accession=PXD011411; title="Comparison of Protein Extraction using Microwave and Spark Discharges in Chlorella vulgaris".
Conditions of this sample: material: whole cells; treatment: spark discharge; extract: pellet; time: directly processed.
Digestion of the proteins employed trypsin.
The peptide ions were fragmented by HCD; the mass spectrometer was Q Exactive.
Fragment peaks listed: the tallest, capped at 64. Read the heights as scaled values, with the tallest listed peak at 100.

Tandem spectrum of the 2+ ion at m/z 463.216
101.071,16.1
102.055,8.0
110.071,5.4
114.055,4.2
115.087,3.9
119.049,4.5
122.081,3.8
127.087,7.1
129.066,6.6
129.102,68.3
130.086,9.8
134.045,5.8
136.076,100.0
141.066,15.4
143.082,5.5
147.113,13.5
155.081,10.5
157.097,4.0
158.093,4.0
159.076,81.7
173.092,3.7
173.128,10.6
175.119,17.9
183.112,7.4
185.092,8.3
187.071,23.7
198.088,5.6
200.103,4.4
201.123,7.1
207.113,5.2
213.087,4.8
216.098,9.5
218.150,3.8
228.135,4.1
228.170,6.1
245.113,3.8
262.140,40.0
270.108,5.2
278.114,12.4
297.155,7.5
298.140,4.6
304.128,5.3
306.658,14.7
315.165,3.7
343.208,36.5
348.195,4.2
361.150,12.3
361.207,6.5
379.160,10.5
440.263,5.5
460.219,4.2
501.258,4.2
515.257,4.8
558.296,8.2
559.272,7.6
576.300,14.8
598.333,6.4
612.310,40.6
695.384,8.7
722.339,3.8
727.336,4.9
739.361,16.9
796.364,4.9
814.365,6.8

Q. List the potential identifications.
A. DAYNTVKD
Certainty: 98%
Also possible: none

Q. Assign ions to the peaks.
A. 134.05 -> y1; 136.08 -> imm. Y; 159.08 -> a2; 187.07 -> b2; 245.11 -> y2-NH3; 262.14 -> y2; 297.16 -> int(NTV-H2O); 315.17 -> int(NTV); 361.15 -> int(YNT-H2O); 361.21 -> y3; 379.16 -> int(YNT); 559.27 -> y5-NH3; 576.30 -> y5; 722.34 -> y6-NH3; 739.36 -> y6

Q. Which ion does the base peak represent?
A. Peak at m/z 136.076, assigned imm. Y: the immonium ion of tyrosine.

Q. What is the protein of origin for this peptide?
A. Antifreeze protein (D9Q98_008220, A0A9D4TG85), residues 111 to 118; the same sequence is also encoded elsewhere (other genes: 9).

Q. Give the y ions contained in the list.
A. y1, y2, y3, y5 and y6.

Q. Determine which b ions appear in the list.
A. b2.